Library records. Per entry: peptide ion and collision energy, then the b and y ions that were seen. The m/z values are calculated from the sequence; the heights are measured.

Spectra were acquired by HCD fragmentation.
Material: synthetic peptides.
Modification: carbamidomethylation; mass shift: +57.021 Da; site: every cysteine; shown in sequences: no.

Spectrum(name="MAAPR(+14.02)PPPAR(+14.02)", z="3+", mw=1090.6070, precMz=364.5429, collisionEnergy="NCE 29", mass_to_charge=np.array([189.135, 203.085, 227.642, 274.122, 276.169, 357.224, 409.753, 445.272, 454.277, 480.791, 551.330]), I=np.array([170, 100, 10, 20, 80, 20, 260, 490, 50, 999, 340]), annotation=["y1+", "b2+", "y4++", "b3+", "y5++", "y3+", "y7++", "y8++", "y4+", "y9++", "y5+"])

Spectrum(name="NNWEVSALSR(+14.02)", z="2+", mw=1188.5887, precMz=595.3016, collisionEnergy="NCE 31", mass_to_charge=np.array([189.135, 229.093, 276.167, 389.251, 415.172, 460.288, 481.259, 544.215, 547.320, 643.283, 646.388, 775.431, 961.510]), I=np.array([70, 579, 80, 90, 260, 170, 20, 80, 889, 10, 909, 999, 579]), annotation=["y1+", "b2+", "y2+", "y3+", "b3+", "y4+", "y8++", "b4+", "y5+", "b5+", "y6+", "y7+", "y8+"])

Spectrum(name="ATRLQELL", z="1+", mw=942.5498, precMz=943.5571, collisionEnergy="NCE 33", mass_to_charge=np.array([132.102, 173.092, 329.193, 442.277, 502.287, 570.336, 699.378, 771.472, 812.462]), I=np.array([60, 120, 460, 200, 100, 160, 999, 80, 380]), annotation=["y1+", "b2+", "b3+", "b4+", "y4+", "b5+", "b6+", "y6+", "b7+"])

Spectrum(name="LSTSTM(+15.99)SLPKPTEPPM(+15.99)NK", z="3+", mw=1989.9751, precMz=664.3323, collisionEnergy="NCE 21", mass_to_charge=np.array([201.123, 465.223, 577.797, 602.297, 634.339, 677.855, 695.350, 751.373, 801.897, 837.402, 845.413, 895.937, 929.440, 939.453]), I=np.array([323, 59, 264, 118, 59, 118, 29, 118, 206, 29, 353, 999, 88, 529]), annotation=["b2+", "y8++", "y10++", "y5+", "y11++", "y12++", "b13++", "y13++", "y14++", "b8+", "y15++", "y16++", "y8+", "y17++"])

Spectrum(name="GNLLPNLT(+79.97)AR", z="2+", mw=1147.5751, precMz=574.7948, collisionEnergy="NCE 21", mass_to_charge=np.array([172.072, 246.156, 285.156, 376.179, 398.240, 427.170, 432.721, 489.263, 751.350, 864.434, 977.518]), I=np.array([70, 20, 460, 60, 260, 10, 50, 20, 999, 90, 10]), annotation=["b2+", "y2+", "b3+", "y6++", "b4+", "y3+", "y7++", "y8++", "y6+", "y7+", "y8+"])

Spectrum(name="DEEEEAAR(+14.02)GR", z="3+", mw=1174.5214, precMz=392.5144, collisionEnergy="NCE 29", mass_to_charge=np.array([175.119, 232.140, 237.151, 245.077, 272.669, 337.191, 401.712, 466.233, 530.755]), I=np.array([30, 40, 40, 150, 270, 240, 470, 999, 70]), annotation=["y1+", "y2+", "y4++", "b2+", "y5++", "y6++", "y7++", "y8++", "y9++"])

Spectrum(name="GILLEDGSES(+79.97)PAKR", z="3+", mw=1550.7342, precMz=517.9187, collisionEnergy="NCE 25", mass_to_charge=np.array([171.113, 175.119, 284.197, 319.655, 397.281, 456.203, 471.304, 513.716, 526.324, 578.238, 634.780, 638.302, 691.322, 767.345, 854.377, 911.398, 1026.425, 1155.468]), I=np.array([230, 60, 280, 10, 40, 120, 60, 220, 20, 490, 949, 30, 999, 10, 20, 40, 30, 30]), annotation=["b2+", "y1+", "b3+", "y5++", "b4+", "y8++", "y4+", "y9++", "b5+", "y10++", "y11++", "y5+", "y12++", "y6+", "y7+", "y8+", "y9+", "y10+"])

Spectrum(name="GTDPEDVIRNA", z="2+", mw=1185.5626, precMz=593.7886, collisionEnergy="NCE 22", mass_to_charge=np.array([159.076, 204.098, 274.103, 360.199, 371.156, 457.241, 473.283, 492.243, 500.199, 514.754, 549.265, 572.352, 615.226, 687.378, 714.294, 816.421, 827.378, 913.474, 983.479, 1028.501]), I=np.array([50, 50, 80, 150, 20, 999, 150, 30, 30, 350, 50, 60, 30, 70, 70, 30, 60, 240, 50, 70]), annotation=["b2+", "y2+", "b3+", "y3+", "b4+", "y8++", "y4+", "b9++", "b5+", "y9++", "b10++", "y5+", "b6+", "y6+", "b7+", "y7+", "b8+", "y8+", "b9+", "y9+"])

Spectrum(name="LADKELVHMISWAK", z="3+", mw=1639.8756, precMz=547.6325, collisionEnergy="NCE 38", mass_to_charge=np.array([147.113, 185.128, 218.150, 300.155, 404.229, 428.250, 436.726, 453.756, 486.260, 491.261, 519.276, 542.802, 557.293, 575.818, 604.345, 619.334, 670.377, 671.371, 728.884, 735.386, 764.403, 769.445, 872.445, 906.504, 971.513, 1037.545, 1084.597, 1213.640]), I=np.array([999, 454, 700, 117, 298, 130, 428, 428, 246, 700, 182, 39, 350, 52, 545, 104, 195, 208, 104, 675, 91, 350, 532, 91, 260, 104, 156, 104]), annotation=["y1+", "b2+", "y2+", "b3+", "y3+", "b4+", "y7++", "b8++", "y8++", "y4+", "b9++", "y9++", "b5+", "b10++", "y5+", "b11++", "b6+", "y11++", "y12++", "y6+", "y13++", "b7+", "y7+", "b8+", "y8+", "b9+", "y9+", "y10+"])